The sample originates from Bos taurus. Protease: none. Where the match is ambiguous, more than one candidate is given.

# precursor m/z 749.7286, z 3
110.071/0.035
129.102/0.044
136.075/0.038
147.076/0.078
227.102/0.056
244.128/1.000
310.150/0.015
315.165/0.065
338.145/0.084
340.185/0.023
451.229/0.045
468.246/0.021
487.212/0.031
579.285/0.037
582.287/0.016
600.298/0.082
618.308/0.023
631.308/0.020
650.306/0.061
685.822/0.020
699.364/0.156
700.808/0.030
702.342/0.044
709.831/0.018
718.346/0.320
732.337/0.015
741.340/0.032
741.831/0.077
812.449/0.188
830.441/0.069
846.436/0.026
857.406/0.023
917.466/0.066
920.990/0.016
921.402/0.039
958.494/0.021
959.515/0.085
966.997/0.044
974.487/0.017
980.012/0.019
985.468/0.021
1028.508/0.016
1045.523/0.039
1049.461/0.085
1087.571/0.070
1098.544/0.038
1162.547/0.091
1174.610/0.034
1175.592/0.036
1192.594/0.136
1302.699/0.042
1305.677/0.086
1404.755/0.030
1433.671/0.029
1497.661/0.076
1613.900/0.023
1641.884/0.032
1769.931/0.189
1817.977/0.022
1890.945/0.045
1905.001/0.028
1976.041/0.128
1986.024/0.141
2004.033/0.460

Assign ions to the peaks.
136.075 is imm(Y); 147.076 is y(1); 227.102 is y(2)-NH3; 244.128 is y(2); 315.165 is y(3); 340.185 is int. PEI; 468.246 is int. PEIQ; 487.212 is b(5); 582.287 is b(6)-H2O; 600.298 is b(6); 631.308 is int. PEIQY; 699.364 is b(7); 702.342 is y(6)-NH3; 812.449 is b(8); 958.494 is b(17)-NH3 2+; 959.515 is b(9); 966.997 is b(17) 2+; 1087.571 is b(10); 1174.610 is b(11); 1302.699 is b(12); 1641.884 is b(15); 1769.931 is b(16); 1976.041 is a(18); 1986.024 is b(18)-H2O; 2004.033 is b(18)

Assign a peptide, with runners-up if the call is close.
ADDGKIVIFQSKPEIQYAPQ
Reliability: high